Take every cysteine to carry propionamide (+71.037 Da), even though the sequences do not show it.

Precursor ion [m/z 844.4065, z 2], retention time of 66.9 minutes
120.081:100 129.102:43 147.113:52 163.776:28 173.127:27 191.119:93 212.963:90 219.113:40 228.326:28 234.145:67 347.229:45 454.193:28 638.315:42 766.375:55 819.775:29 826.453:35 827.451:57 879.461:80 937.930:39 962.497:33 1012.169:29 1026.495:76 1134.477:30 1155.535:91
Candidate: FAGGSLEM(+15.99)LQQM(+31.99)ISK
Probability correct: 0.85
Mods: oxidation on M8 and dioxidation on M12
Formula: C71H118N18O25S2
Calculated monoisotopic mass: 1686.7957 Da
Order not shown by the fragments: F1-A2, G3-L6, Q11-M12
Assigned peaks: 120.081 Imm-F; 129.102 y1-H2O; 147.113 y1; 191.119 a2; 219.113 b2; 234.145 y2; 347.229 y3; 638.315 y5; 766.375 y6; 879.461 y7; 962.497 y8-CH4SO; 1026.495 y8; 1155.535 y9

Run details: Sample source (organism): Bos taurus. Conditions of this sample: strain: German Holstein; material: kidney cortex and medulla; medium: total mixed ration, 15% crude protein. Proteolysis was carried out with trypsin. The experiment used Q Exactive HF as its mass spectrometer.